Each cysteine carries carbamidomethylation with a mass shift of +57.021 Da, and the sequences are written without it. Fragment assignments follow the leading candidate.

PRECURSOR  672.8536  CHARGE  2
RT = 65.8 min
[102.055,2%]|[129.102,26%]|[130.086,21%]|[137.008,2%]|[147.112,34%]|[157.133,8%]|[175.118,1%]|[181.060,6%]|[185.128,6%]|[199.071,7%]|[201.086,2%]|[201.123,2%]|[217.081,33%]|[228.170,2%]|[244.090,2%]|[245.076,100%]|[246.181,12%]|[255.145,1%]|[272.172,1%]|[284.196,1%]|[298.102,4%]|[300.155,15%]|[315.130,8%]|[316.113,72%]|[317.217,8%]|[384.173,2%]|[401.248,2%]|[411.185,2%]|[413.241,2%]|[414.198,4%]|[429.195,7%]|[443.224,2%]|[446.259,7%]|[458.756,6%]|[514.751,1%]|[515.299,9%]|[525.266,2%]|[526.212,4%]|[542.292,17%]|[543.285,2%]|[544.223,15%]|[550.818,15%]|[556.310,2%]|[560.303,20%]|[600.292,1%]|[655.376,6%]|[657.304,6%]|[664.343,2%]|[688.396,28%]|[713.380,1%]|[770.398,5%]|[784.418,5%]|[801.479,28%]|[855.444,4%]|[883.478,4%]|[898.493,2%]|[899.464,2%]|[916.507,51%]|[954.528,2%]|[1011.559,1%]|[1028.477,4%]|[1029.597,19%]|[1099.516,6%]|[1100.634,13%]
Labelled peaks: y1 +K = 147.112; y2 +V = 246.181; y3 +A = 317.217; y4 +E = 446.259; y5 +N = 560.303; y6 +K = 688.396; y7 +I = 801.479; y7^2 = 401.248; y8 +D = 916.507; y8^2 = 458.756; y9 +L = 1029.597; y9^2 = 515.299; y10 +A = 1100.634; y10^2 = 550.818; b2 +DE = 245.076; b3 +A = 316.113; b4 +L = 429.195; b5 +D = 544.223; b6 +I = 657.304; b9 +KNE = 1028.477; b9^2 = 514.751; b10 +A = 1099.516; y1-H2O = 129.102; y1-NH3 = 130.086; y2-H2O = 228.170; y5-H2O = 542.292; y8-H2O = 898.493; b3-H2O = 298.102; b4-H2O = 411.185; b5-H2O = 526.212; a2 = 217.081; precursor-NH3^2 = 664.343; internal AL-CO = 157.133; internal AL = 185.128; internal EA = 201.086; internal NE = 244.090; internal ALD = 300.155; internal NEA = 315.130; internal ALDI = 413.241; internal NEAV = 414.198; internal KNEA = 443.224; E immonium = 102.055
Call: DEALDIKNEAVK - 0.99
Modifications: none | Calculated mass: 1343.6933 Da | Mass error: -0.5 ppm | Order not shown by the fragments: D1-E2

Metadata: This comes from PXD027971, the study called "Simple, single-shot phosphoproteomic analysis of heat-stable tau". The study covers Macaca mulatta and Rattus norvegicus. Experimental condition: material: dorsolateral prefrontal cortex; time: 25.3 years of age; age group: aged; extract: heat-stable fraction, total lysate (unenriched). Enzymatic digestion was performed using trypsin. The instrument in this experiment was Q Exactive.